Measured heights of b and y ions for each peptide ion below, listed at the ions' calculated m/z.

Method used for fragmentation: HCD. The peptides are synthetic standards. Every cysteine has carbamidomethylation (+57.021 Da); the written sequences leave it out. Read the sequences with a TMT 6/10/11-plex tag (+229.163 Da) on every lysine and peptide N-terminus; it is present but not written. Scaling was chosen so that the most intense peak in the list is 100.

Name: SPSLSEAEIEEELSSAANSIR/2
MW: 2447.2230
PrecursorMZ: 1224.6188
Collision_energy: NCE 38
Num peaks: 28
175.119 33 y1+
288.203 7 y2+
317.202 100 b1+
375.235 8 y3+
489.278 6 y4+
501.287 29 b3+
560.315 8 y5+
614.371 22 b4+
631.352 10 y6+
701.403 21 b5+
718.384 10 y7+
805.416 19 y8+
830.446 28 b6+
901.483 23 b7+
918.500 28 y9+
1030.525 36 b8+
1047.543 16 y10+
1143.609 17 b9+
1176.585 20 y11+
1272.652 9 b10+
1305.628 18 y12+
1401.695 6 b11+
1418.712 15 y13+
1530.737 7 b12+
1547.755 6 y14+
1618.792 9 y15+
1747.834 5 y16+
1834.866 8 y17+

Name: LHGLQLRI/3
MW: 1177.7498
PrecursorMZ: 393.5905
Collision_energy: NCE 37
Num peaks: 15
132.102 1 y1+
240.660 95 b2++
269.171 28 b3++
288.203 23 y2+
325.713 2 b4++
343.254 100 b1+
389.742 4 b5++
401.287 16 y3+
418.759 2 y7++
480.313 16 b2+
529.346 50 y4+
537.335 31 b3+
642.430 8 y5+
650.419 4 b4+
699.451 18 y6+

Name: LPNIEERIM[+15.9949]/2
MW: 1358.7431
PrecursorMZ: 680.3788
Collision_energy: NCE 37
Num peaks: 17
166.053 8 y1+
279.137 6 y2+
343.254 100 b1+
435.238 5 y3+
440.307 2 b2+
509.255 1 y8++
541.314 40 b7++
554.350 24 b3+
564.281 13 y4+
597.856 7 b8++
667.434 24 b4+
693.324 2 y5+
796.477 32 b5+
806.408 4 y6+
920.451 4 y7+
925.519 17 b6+
1017.503 36 y8+

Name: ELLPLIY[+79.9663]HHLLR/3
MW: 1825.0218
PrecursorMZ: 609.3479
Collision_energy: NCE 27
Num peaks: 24
175.119 41 y1+
269.677 4 y4++
288.203 21 y2+
338.206 35 y5++
359.213 4 b1+
401.287 28 y3+
459.721 42 y6++
472.297 18 b2+
516.263 53 y7++
538.346 49 y4+
585.381 100 b3+
621.331 64 y9++
644.849 25 b8++
675.405 38 y5+
713.378 33 b9++
769.920 22 b10++
795.518 75 b5+
826.462 36 b11++
908.602 17 b6+
918.435 45 y6+
1031.519 22 y7+
1144.603 5 y8+
1151.631 12 b7+
1241.655 5 y9+